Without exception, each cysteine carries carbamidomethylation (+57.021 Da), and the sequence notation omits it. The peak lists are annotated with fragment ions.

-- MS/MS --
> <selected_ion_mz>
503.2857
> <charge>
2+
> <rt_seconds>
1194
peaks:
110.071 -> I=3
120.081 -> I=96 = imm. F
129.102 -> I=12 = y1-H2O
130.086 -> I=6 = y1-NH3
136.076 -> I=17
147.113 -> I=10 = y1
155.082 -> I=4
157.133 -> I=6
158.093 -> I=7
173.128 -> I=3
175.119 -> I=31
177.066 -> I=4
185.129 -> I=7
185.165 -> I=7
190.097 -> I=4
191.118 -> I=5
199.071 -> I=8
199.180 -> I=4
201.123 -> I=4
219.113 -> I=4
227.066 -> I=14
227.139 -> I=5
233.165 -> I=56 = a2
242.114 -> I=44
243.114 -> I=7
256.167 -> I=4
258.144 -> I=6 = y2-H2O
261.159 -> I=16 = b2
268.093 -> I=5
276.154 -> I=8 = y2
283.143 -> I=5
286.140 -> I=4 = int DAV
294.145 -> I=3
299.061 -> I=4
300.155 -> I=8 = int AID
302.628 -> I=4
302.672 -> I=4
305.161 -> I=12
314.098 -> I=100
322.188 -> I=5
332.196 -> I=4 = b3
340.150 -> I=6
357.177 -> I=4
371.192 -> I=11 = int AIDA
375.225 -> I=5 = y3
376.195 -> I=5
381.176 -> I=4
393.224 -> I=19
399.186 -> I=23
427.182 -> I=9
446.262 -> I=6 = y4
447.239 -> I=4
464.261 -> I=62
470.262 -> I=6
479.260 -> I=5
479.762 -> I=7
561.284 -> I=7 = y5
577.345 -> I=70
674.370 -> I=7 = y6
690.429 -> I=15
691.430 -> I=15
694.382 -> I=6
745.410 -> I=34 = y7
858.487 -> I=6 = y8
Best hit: FLAIDAVEK
Confidence in the match: almost certain
Modifications: none
Elemental formula: C47H76N10O14
Calculated monoisotopic mass: 1004.5542 Da
Explained intensity: 34%
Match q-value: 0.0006
Protein: transketolase (LOC100837200, I1H1V5)
Taxon: Brachypodium distachyon
Precursor neutral mass: 1004.557 Da

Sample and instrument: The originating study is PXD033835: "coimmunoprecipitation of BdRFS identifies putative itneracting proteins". The sample analysed here came from Brachypodium distachyon. Conditions of this sample: material: leaf; health: healthy; extract: co-immunoprecipitation eluate, in-gel trypsin digest. The digestion used trypsin. The mass spectrometer used was Q Exactive HF, with HCD as the fragmentation method.